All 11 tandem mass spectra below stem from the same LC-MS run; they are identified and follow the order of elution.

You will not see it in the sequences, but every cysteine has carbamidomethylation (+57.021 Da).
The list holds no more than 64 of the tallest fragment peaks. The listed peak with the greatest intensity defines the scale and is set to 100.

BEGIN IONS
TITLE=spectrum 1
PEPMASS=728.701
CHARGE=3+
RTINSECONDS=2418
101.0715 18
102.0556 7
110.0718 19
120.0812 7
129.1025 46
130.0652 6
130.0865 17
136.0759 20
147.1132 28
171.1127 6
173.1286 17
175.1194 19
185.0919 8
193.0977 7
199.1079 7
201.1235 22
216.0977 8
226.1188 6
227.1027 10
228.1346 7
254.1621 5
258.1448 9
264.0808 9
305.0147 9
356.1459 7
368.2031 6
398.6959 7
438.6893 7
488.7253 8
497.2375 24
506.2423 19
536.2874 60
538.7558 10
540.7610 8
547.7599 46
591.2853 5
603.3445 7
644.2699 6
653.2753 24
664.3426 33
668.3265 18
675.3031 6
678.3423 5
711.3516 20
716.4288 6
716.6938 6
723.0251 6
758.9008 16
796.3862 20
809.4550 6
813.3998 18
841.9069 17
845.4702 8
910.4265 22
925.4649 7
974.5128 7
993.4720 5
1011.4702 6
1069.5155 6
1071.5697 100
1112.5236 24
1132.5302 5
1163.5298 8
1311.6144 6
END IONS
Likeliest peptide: RPNWNQNTTPEELKQAEK with an M+1 precursor (confidence 90%)
Molecular formula: C93H147N29O32 | Theoretical neutral mass: 2182.0767 Da | Share of listed intensity explained: 59%
Fragment ions: {"Q immonium": 101.0715, "E immonium": 102.0556, "y1-H2O": 129.1025, "y1-NH3": 130.0865, "y1": 147.1132, "internal-TP-CO": 171.1127, "internal-TP": 199.1079, "internal-NT": 216.0977, "internal-PE": 227.1027, "b2": 254.1621, "y2-H2O": 258.1448, "internal-PEE": 356.1459, "b3": 368.2031, "b6^2+": 398.6959, "b8-H2O^2+": 497.2375, "b8^2+": 506.2423, "y9^2+": 536.2874, "b9-H2O^2+": 547.7599, "y5": 603.3445, "b5": 668.3265, "y6": 716.4288, "b6": 796.3862, "y7": 845.4702, "b7": 910.4265, "y8": 974.5128, "b8-H2O": 993.4720, "b8": 1011.4702, "y9": 1071.5697, "b9": 1112.5236}

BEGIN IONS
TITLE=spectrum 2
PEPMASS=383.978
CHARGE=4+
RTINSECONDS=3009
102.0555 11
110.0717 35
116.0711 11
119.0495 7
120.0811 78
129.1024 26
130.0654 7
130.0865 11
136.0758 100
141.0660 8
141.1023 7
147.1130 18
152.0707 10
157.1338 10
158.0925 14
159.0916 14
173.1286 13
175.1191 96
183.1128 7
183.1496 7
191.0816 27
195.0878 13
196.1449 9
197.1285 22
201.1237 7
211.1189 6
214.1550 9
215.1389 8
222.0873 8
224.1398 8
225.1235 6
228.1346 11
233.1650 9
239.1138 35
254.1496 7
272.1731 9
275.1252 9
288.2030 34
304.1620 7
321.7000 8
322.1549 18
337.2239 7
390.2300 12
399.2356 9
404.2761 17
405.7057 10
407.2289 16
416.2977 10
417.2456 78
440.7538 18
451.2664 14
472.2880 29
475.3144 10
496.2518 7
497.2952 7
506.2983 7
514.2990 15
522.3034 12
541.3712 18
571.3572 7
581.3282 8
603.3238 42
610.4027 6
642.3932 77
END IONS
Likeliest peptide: QLLNAITHPEIRK (confidence 99%)
Molecular formula: C68H117N21O19 | Theoretical neutral mass: 1531.8835 Da | Share of listed intensity explained: 25%
Fragment ions: {"E immonium": 102.0555, "H immonium": 110.0717, "y1-H2O": 129.1024, "y1-NH3": 130.0865, "y1": 147.1130, "a2": 214.1550, "b2-H2O": 224.1398, "b2-NH3": 225.1235, "y5^2+": 321.7000, "b3-H2O": 337.2239, "y6^2+": 390.2300, "internal-EIR": 399.2356, "y3": 416.2977, "y7^2+": 440.7538, "b4-H2O": 451.2664, "y8^2+": 497.2952, "b5-H2O": 522.3034, "y10-NH3^2+": 581.3282, "y5": 642.3932}

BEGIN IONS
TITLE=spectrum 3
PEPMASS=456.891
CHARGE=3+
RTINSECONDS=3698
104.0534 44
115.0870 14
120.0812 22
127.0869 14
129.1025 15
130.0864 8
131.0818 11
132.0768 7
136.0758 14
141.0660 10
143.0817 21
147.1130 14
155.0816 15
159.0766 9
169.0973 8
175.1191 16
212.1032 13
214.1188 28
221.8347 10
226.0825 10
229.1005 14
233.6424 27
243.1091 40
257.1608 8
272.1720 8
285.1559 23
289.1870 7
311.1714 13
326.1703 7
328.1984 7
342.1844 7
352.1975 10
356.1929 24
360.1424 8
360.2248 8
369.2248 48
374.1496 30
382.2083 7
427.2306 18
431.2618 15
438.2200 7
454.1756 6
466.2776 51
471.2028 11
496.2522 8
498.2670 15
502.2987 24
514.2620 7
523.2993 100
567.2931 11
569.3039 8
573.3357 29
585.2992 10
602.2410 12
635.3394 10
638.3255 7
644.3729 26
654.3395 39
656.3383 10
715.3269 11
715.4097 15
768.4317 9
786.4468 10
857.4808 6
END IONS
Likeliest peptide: NQMPMLMGPPPR (confidence 99%)
Molecular formula: C58H97N17O15S3 | Theoretical neutral mass: 1367.6512 Da | Share of listed intensity explained: 50%
Fragment ions: {"M immonium": 104.0534, "internal-GP-CO": 127.0869, "internal-GP": 155.0816, "y1": 175.1191, "b2-NH3": 226.0825, "internal-MP": 229.1005, "y4^2+": 233.6424, "b2": 243.1091, "y2": 272.1720, "internal-PML": 342.1844, "y3-NH3": 352.1975, "internal-MPM": 360.1424, "y3": 369.2248, "b3": 374.1496, "b4-NH3": 454.1756, "y4": 466.2776, "b4": 471.2028, "y9^2+": 498.2670, "y5": 523.2993, "b5": 602.2410, "y6": 654.3395, "b6": 715.3269}

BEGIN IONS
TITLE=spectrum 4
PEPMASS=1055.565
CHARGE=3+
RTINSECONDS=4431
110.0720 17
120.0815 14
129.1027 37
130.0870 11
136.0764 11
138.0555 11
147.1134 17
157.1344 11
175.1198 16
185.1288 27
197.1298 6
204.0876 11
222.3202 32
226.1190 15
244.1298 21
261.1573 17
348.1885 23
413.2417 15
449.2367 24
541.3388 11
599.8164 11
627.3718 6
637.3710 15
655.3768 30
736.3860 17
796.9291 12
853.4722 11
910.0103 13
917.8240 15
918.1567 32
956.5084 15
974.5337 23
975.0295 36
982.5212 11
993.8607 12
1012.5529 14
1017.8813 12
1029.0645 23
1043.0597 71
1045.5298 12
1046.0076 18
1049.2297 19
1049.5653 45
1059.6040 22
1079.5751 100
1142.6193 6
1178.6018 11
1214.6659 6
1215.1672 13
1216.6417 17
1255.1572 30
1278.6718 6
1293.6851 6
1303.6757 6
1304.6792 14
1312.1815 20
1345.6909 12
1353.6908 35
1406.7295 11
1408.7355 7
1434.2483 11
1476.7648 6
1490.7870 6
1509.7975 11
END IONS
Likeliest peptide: IALDKNPETRPSAAQLLEHPFVSSITSNK with an M+1 precursor (confidence 90%)
Molecular formula: C139H227N39O45 | Theoretical neutral mass: 3162.6673 Da | Share of listed intensity explained: 68%
Fragment ions: {"H immonium": 110.0720, "F immonium": 120.0815, "y1-H2O": 129.1027, "y1-NH3": 130.0870, "y1": 147.1134, "a2": 157.1344, "b2": 185.1288, "y2-NH3": 244.1298, "y2": 261.1573, "y3": 348.1885, "b4": 413.2417, "y4": 449.2367, "b5": 541.3388, "y11-H2O^2+": 599.8164, "b6-H2O": 637.3710, "b6": 655.3768, "y7": 736.3860, "b15^2+": 796.9291, "b16^2+": 853.4722, "b17^2+": 910.0103, "y18-NH3^2+": 956.5084, "b18^2+": 974.5337, "b18^2+ M+1": 975.0295, "b9": 982.5212, "y27^3+": 993.8607, "b19^2+": 1043.0597, "parent-H2O^3+": 1049.2297, "parent-NH3^3+": 1049.5653, "y10": 1079.5751, "b22^2+": 1214.6659, "b22^2+ M+1": 1215.1672, "y11": 1216.6417, "y23^2+": 1255.1572, "y24-NH3^2+": 1303.6757, "y24^2+": 1312.1815, "y12": 1345.6909, "b26^2+": 1408.7355}

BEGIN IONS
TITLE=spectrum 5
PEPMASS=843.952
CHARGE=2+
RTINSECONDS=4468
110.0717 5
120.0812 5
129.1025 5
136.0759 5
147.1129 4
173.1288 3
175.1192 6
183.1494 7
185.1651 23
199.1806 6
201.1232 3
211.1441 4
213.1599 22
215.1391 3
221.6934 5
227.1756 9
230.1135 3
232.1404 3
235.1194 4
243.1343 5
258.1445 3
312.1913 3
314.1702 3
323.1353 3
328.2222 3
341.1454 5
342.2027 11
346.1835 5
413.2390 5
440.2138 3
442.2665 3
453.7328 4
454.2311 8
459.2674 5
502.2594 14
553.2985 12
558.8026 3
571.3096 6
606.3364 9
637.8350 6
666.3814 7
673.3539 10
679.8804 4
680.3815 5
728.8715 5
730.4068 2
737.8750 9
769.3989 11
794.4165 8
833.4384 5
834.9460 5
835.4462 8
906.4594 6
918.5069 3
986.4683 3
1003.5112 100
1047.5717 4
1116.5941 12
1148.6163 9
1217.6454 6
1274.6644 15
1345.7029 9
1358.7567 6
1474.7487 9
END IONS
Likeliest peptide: VLEAGTLPHYFLNGR (confidence 99%)
Molecular formula: C78H119N21O21 | Theoretical neutral mass: 1685.8889 Da | Share of listed intensity explained: 80%
Fragment ions: {"H immonium": 110.0717, "F immonium": 120.0812, "Y immonium": 136.0759, "y1": 175.1192, "internal-LP-CO": 183.1494, "a2": 185.1651, "internal-LP": 211.1441, "b2": 213.1599, "internal-TL": 215.1391, "internal-AGT": 230.1135, "y2": 232.1404, "internal-PH": 235.1194, "internal-LE": 243.1343, "internal-TLP": 312.1913, "internal-LEA": 314.1702, "b3": 342.2027, "y3": 346.1835, "b4": 413.2390, "y7^2+": 453.7328, "y4": 459.2674, "y8^2+": 502.2594, "b6-H2O": 553.2985, "y9^2+": 558.8026, "b6": 571.3096, "y5": 606.3364, "y11^2+": 637.8350, "b7-H2O": 666.3814, "y12^2+": 673.3539, "y13-H2O^2+": 728.8715, "y13^2+": 737.8750, "y6": 769.3989, "y14^2+": 794.4165, "parent-H2O^2+": 834.9460, "parent-NH3^2+": 835.4462, "y7": 906.4594, "b9": 918.5069, "y8": 1003.5112, "y9": 1116.5941, "y10": 1217.6454, "y11": 1274.6644, "y12": 1345.7029, "y13": 1474.7487}

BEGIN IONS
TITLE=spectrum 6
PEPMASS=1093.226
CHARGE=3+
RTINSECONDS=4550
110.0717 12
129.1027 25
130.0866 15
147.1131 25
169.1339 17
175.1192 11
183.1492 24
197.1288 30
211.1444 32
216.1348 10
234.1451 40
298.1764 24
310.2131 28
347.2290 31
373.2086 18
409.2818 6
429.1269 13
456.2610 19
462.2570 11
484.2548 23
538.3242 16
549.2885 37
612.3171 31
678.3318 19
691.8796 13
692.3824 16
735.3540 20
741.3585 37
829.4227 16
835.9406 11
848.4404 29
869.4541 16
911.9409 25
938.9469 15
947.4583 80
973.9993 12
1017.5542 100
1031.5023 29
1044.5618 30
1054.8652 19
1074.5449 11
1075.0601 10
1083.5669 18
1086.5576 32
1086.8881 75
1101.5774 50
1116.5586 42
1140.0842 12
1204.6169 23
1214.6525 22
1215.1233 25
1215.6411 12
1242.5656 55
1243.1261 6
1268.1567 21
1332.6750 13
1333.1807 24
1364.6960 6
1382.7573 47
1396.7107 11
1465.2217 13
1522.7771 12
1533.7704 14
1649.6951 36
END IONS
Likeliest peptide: [Acetyl]-LGSWQEKEEDARPNAAAPALGPVGLESDLSK (confidence 90%)
Molecular formula: C142H225N39O50 | Theoretical neutral mass: 3276.6262 Da | Share of listed intensity explained: 39%
Fragment ions: {"y1-H2O": 129.1027, "y1-NH3": 130.0866, "y1": 147.1131, "y2-H2O": 216.1348, "y2": 234.1451, "y3": 347.2290, "y4": 462.2570, "y5": 549.2885, "y6": 678.3318, "y14^2+": 691.8796, "y14^2+ M+1": 692.3824, "y8": 848.4404, "y21^2+": 1017.5542, "y10": 1044.5618, "y22^2+": 1075.0601, "y11-H2O": 1083.5669, "y11": 1101.5774, "y12": 1214.6525, "y25^2+": 1268.1567, "y26^2+": 1332.6750, "y26^2+ M+1": 1333.1807, "y14": 1382.7573, "y27^2+": 1396.7107}

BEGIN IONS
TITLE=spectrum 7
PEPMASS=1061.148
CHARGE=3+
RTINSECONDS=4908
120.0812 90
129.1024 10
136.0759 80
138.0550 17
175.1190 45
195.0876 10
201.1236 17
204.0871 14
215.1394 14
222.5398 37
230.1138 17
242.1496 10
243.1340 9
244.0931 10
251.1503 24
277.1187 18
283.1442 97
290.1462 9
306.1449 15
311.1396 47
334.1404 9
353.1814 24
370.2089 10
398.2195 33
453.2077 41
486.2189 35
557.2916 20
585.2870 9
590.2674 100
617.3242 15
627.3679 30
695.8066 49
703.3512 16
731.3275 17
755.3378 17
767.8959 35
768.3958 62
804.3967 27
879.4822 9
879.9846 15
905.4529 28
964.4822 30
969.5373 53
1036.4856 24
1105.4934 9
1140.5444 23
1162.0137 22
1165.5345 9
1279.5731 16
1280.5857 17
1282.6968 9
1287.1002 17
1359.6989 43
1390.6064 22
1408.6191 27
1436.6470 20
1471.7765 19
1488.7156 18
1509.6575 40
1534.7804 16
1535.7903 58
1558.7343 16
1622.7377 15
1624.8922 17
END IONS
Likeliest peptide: FYTGFEINDQTGNALTENEMTTIHYDR with an M+1 precursor (confidence 90%)
Molecular formula: C138H202N36O49S | Theoretical neutral mass: 3179.4142 Da | Share of listed intensity explained: 55%
Fragment ions: {"F immonium": 120.0812, "Y immonium": 136.0759, "y1": 175.1190, "internal-LT": 215.1394, "internal-QT": 230.1138, "internal-EI": 243.1340, "internal-DQ": 244.0931, "internal-IH": 251.1503, "internal-FE": 277.1187, "a2": 283.1442, "y2": 290.1462, "internal-TGF": 306.1449, "b2": 311.1396, "internal-GFE": 334.1404, "y3": 453.2077, "y4": 590.2674, "y11-H2O^2+": 695.8066, "y5": 703.3512, "y12^2+": 755.3378, "y6": 804.3967, "y7": 905.4529, "y8": 1036.4856, "y20^2+": 1162.0137, "y9": 1165.5345, "y10": 1279.5731, "y10 M+1": 1280.5857, "y11-H2O": 1390.6064, "y11": 1408.6191, "y12": 1509.6575, "y13": 1622.7377}

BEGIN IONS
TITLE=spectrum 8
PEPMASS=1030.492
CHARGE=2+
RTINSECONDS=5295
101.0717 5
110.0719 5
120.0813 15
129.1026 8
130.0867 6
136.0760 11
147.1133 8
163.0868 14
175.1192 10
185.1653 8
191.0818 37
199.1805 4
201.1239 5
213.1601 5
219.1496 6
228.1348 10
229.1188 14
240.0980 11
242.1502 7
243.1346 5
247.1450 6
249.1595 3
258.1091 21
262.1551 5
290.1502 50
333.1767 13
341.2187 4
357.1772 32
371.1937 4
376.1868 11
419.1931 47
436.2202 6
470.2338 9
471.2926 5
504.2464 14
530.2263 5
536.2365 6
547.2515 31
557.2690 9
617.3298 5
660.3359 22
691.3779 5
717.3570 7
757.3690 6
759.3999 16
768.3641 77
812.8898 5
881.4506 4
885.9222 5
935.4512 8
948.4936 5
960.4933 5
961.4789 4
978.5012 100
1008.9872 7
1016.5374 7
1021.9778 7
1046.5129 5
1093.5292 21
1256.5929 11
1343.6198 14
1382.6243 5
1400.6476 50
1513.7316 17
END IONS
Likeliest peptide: [Carbamyl]-FVEQLGSYDPLPNSHGEK (confidence 99%)
Molecular formula: C91H134N24O31 | Theoretical neutral mass: 2058.9647 Da | Share of listed intensity explained: 83%
Fragment ions: {"Q immonium": 101.0717, "H immonium": 110.0719, "F immonium": 120.0813, "y1-H2O": 129.1026, "y1-NH3": 130.0867, "Y immonium": 136.0760, "y1": 147.1133, "a1": 163.0868, "b1": 191.0818, "internal-VE-CO": 201.1239, "internal-VE": 229.1188, "internal-EQ-H2O": 240.0980, "internal-QL": 242.1502, "internal-EQ": 258.1091, "a2": 262.1551, "b2": 290.1502, "y3": 333.1767, "internal-VEQ": 357.1772, "internal-EQL": 371.1937, "b3": 419.1931, "y4": 470.2338, "b4-NH3": 530.2263, "b4": 547.2515, "y5": 557.2690, "b5": 660.3359, "b6": 717.3570, "y14^2+": 757.3690, "y7": 768.3641, "y15-NH3^2+": 812.8898, "y8": 881.4506, "y16^2+": 885.9222, "y17^2+": 935.4512, "y9-H2O": 960.4933, "y9-NH3": 961.4789, "y9": 978.5012, "parent-NH3^2+": 1021.9778, "y10": 1093.5292, "y11": 1256.5929, "y12": 1343.6198, "y13-H2O": 1382.6243, "y13": 1400.6476, "y14": 1513.7316}

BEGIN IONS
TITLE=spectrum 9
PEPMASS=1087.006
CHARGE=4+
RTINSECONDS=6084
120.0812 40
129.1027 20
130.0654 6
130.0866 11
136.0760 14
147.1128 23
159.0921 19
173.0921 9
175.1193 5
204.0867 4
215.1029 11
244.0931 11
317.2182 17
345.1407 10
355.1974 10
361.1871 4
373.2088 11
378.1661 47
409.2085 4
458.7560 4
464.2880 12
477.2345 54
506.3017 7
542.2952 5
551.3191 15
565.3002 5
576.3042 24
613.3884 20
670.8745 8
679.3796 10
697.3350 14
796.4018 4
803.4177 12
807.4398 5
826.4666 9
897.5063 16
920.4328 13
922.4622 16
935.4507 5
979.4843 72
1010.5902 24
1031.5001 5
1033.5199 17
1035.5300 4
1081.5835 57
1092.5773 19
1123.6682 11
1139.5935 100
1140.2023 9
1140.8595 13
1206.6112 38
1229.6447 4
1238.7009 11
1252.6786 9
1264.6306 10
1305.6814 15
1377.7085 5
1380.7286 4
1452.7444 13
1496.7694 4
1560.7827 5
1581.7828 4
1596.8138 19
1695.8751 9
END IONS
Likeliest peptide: TASIKPEVALLDTQDMENMSDDDGWEFVNLGDQQSFGIK with an M+1 precursor (confidence 90%)
Molecular formula: C187H287N47O68S2 | Theoretical neutral mass: 4342.9886 Da | Share of listed intensity explained: 48%
Fragment ions: {"F immonium": 120.0812, "y1-H2O": 129.1027, "y1-NH3": 130.0866, "y1": 147.1128, "W immonium": 159.0921, "b2": 173.0921, "internal-QD": 244.0931, "y3": 317.2182, "internal-DTQ": 345.1407, "b4-H2O": 355.1974, "internal-FVN": 361.1871, "b4": 373.2088, "y4": 464.2880, "y5": 551.3191, "y6": 679.3796, "y7": 807.4398, "b8": 826.4666, "b9": 897.5063, "y8": 922.4622, "y9": 979.4843, "b10": 1010.5902, "y10": 1092.5773, "b11": 1123.6682, "y11": 1206.6112, "b12": 1238.7009, "y12": 1305.6814, "y13": 1452.7444, "y14": 1581.7828, "b16-H2O": 1695.8751}

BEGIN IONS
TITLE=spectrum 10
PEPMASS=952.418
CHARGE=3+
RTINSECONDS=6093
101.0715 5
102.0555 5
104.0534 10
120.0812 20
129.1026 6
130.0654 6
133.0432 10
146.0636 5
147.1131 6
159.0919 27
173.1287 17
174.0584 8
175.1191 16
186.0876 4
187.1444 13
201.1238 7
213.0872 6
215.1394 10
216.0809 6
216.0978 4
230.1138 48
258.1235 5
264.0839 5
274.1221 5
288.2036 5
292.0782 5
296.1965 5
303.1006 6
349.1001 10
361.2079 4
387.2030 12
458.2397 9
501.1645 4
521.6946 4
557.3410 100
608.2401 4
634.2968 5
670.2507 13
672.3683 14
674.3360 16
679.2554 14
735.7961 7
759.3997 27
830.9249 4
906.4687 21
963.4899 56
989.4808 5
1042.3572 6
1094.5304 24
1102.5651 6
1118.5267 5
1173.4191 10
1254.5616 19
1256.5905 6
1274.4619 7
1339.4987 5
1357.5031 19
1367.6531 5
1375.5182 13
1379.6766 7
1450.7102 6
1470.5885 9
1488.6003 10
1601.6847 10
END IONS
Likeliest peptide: [Acetyl]-MESEEEQHMTTLLCMGFSDPATIR (confidence 99%)
Molecular formula: C118H187N31O43S4 | Theoretical neutral mass: 2854.2282 Da | Share of listed intensity explained: 67%
Fragment ions: {"Q immonium": 101.0715, "E immonium": 102.0555, "M immonium": 104.0534, "F immonium": 120.0812, "C(cam) immonium": 133.0432, "a1": 146.0636, "b1": 174.0584, "y1": 175.1191, "internal-TL-CO": 187.1444, "internal-DP": 213.0872, "internal-TL": 215.1394, "internal-CM-CO": 264.0839, "internal-LC": 274.1221, "y2": 288.2036, "internal-CM": 292.0782, "b2": 303.1006, "internal-CMG": 349.1001, "b4-H2O": 501.1645, "b8^2+": 521.6946, "y5": 557.3410, "y6": 672.3683, "b11-H2O^2+": 679.2554, "b12-H2O^2+": 735.7961, "y7": 759.3997, "y8": 906.4687, "y9": 963.4899, "y10": 1094.5304, "b9": 1173.4191, "y11": 1254.5616, "b10": 1274.4619, "b11-H2O": 1357.5031, "y12": 1367.6531, "b11": 1375.5182, "b12-H2O": 1470.5885, "b12": 1488.6003, "b13": 1601.6847}

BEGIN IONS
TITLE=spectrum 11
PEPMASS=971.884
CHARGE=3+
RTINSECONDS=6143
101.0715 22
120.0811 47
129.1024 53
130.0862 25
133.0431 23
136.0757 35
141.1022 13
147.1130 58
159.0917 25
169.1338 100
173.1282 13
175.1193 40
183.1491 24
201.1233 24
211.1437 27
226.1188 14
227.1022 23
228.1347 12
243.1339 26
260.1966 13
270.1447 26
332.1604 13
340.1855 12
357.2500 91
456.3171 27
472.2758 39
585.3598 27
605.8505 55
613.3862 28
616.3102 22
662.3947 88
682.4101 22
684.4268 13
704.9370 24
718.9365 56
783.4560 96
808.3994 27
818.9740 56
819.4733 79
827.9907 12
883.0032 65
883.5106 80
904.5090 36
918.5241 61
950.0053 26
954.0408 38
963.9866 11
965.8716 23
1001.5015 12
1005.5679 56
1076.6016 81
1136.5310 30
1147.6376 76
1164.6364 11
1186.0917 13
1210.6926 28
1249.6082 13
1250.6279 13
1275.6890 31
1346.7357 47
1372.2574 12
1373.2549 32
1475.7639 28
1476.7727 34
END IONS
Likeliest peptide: [Acetyl]-KGIIRPGTAFELLEAQAATGYVIDPIK (confidence 85%) / another sequence or form (confidence 15%)
Molecular formula: C134H217N33O39 | Theoretical neutral mass: 2912.6011 Da | Share of listed intensity explained: 38%
Fragment ions: {"Q immonium": 101.0715, "F immonium": 120.0811, "y1-H2O": 129.1024, "y1-NH3": 130.0862, "Y immonium": 136.0757, "y1": 147.1130, "b2": 228.1347, "y2": 260.1966, "y3": 357.2500, "y4": 472.2758, "y5": 585.3598, "y6": 684.4268, "y8": 904.5090, "parent-H2O^3+": 965.8716, "y9": 1005.5679, "y10": 1076.6016, "y11": 1147.6376, "y12": 1275.6890, "y13": 1346.7357, "y26^2+": 1372.2574, "y14": 1475.7639, "y14 M+1": 1476.7727}

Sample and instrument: The sample material stems from Homo sapiens. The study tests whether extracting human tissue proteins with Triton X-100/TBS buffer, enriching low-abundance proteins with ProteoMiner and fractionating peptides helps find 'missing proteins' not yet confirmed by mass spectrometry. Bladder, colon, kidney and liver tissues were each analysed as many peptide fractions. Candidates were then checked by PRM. Conditions of this sample: material: bladder tissue; method: LC-MS/MS, Q Exactive HF. For digestion, trypsin was used. Fragmentation type: HCD.